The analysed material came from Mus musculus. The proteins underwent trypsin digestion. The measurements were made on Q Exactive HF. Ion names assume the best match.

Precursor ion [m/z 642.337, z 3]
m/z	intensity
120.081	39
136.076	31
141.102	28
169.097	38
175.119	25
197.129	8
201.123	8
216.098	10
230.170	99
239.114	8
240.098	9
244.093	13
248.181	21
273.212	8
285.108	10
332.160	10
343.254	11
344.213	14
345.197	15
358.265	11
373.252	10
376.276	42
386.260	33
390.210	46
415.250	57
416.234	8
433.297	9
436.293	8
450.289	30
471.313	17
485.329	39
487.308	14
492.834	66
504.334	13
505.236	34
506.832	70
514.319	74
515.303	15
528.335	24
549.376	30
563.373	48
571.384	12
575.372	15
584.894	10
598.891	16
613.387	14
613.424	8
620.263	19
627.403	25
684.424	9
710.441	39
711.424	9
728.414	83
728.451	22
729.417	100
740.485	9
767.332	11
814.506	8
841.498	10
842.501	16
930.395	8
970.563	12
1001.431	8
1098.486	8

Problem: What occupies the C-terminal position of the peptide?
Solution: R, that is, arginine.

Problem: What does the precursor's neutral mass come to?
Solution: 1923.989 Da; that is (m/z − 1.00728) times 3.

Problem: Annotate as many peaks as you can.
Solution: 175.119 -> y1 +R, 390.210 -> y3 +SQ, 505.236 -> y4 +D, 620.263 -> y5 +N(+0.98), 767.332 -> y6 +F, 930.395 -> y7 +Y, 1001.431 -> y8 +A, 1098.486 -> y9 +P, 344.213 -> b1 +(+229.16)-N, 415.250 -> b2 +A, 514.319 -> b3 +V, 627.403 -> b4 +I, 728.451 -> b5 +T, 710.441 -> b5-H2O, 711.424 -> b5-NH3, 332.160 -> int PAY, 120.081 -> Imm-F, 136.076 -> Imm-Y, 230.170 -> cleaved tag

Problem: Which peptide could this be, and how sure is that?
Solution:
- (+229.16)-NAVITVPAYFN(+0.98)DSQR: 0.99